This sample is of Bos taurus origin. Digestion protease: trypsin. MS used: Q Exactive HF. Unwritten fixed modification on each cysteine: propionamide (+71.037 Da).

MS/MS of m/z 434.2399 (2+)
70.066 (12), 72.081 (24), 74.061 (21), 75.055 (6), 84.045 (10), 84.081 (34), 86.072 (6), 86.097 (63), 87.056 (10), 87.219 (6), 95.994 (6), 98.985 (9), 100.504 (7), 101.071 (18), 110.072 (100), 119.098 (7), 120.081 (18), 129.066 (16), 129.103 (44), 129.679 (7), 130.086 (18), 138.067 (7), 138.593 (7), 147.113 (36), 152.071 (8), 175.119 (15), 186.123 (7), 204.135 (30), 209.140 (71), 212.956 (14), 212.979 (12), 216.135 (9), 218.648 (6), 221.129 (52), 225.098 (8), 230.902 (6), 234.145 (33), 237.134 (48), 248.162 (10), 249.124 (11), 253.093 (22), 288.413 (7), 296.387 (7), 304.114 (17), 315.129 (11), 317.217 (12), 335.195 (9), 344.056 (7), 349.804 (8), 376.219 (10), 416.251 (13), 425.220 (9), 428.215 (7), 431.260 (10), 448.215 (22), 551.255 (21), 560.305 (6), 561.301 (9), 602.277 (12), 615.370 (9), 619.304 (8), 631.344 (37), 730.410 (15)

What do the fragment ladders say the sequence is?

A neutral mass of 866.465 Da follows from the precursor at m/z 434.2399 with charge 2+.

y series, read from the C-terminus, starting from water plus a proton (19.018):
y1 147.113: +128.095 = K
y2 204.135: +57.022 = G
y3 317.217: +113.082 = L/I
y4 431.260: +114.043 = N
y5 560.305: +129.045 = E
y6 631.344: +71.039 = A
y7 730.410: +99.066 = V
Step from the final y ion to the whole peptide (MH+): 137.06 = H

Starting from a proton (1.007), the b series reads from the N-terminus:
b2 237.134: +236.127 = perhaps H + V (order unknown)
b ion 551.255: +314.121 = perhaps Q + W (order unknown)
End of the b ladder to MH+ - H2O: 298.21 = residues left unassigned

Peptide match HVAENLGK; calc. mass 866.461 Da. Caveat: nothing in these steps tells L from I.

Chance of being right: 99%
Assigned peaks:
72.081  immonium V
84.045  immonium E-H2O
84.081  immonium K-NH3
86.097  immonium L/I
87.056  immonium N
110.072  immonium H
129.103  y1-H2O
130.086  y1-NH3
147.113  y1
186.123  y2-H2O
204.135  y2
209.140  a2
216.135  y4^2+
237.134  b2
315.129  int AEN
317.217  y3
428.215  int AENL
431.260  y4
551.255  b5
560.305  y5
631.344  y6
730.410  y7